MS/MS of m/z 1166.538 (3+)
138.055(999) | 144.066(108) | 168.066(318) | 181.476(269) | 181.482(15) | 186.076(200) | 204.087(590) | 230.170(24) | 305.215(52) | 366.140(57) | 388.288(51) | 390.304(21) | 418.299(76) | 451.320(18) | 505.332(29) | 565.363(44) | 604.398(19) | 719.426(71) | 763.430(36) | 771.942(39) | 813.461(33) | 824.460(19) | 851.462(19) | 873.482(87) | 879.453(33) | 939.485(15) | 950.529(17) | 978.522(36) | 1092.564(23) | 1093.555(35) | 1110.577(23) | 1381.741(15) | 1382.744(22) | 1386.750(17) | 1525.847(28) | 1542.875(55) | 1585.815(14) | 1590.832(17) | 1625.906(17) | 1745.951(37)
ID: [+304.2071]-LSVDC[+57.0215]VNK[+304.2071] with an N-glycan of about 1955 Da, composition not settled
Estimated confidence: 0.90
Precursor neutral mass: 3496.592 Da
Labelled peaks: 138.06 (HexNAc fragment oxonium); 204.09 (HexNAc oxonium); 168.07 (HexNAc-2H2O oxonium); 186.08 (HexNAc-H2O oxonium); 144.07 (HexNAc fragment oxonium); 873.48 (Y1++); 418.30 (b_1); 719.43 (b_4); 366.14 (HexHexNAc oxonium); 1542.88 (Y0); 305.22 (tag ion); 565.36 (y_2); 771.94 (Y0++); 1745.95 (Y1); 978.52 (b_6); 879.45 (b_5); 505.33 (b_2); 1092.56 (b_7); 390.30 (a_1); 824.46 (y_4); 851.46 (a_5); 604.40 (b_3); 451.32 (y_1); 950.53 (a_6); 939.49 (y_5)

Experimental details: The study's record names Homo sapiens and Mus musculus. Sample conditions: run type: fraction series; material: hippocampus; tmt channels: wild type and Crbn knockout mice (4 each); fraction: 7. Enzyme used for proteolysis: trypsin. Spectra from Orbitrap Eclipse, fragmentation method HCD.